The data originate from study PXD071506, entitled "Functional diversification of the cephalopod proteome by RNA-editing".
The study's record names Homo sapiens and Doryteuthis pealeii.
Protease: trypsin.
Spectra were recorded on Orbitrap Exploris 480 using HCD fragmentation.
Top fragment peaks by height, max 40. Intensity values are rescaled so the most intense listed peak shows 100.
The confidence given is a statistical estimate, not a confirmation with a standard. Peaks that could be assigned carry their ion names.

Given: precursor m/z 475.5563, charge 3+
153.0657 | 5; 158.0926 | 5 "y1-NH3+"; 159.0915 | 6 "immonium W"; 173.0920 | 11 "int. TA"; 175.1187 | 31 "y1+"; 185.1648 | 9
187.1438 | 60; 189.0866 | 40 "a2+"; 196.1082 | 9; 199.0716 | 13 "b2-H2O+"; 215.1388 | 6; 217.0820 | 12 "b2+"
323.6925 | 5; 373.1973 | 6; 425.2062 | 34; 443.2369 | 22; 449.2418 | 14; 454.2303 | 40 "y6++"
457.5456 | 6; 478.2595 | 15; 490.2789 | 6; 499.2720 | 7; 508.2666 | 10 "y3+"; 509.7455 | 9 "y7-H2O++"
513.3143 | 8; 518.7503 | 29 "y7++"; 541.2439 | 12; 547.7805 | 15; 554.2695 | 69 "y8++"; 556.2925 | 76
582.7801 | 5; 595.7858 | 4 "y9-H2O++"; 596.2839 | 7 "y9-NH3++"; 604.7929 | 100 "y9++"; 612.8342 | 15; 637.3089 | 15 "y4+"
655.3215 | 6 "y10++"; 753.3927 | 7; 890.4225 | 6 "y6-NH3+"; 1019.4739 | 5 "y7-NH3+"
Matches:
  DTTAENREFWR [99%]
Modifications: none; Calculated monoisotopic mass: 1423.6480 Da; Precursor error: -0.7 ppm; Intensity explained: 55%; Cleavages seen: 8 of 10; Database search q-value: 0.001; Neutral mass: 1423.647 Da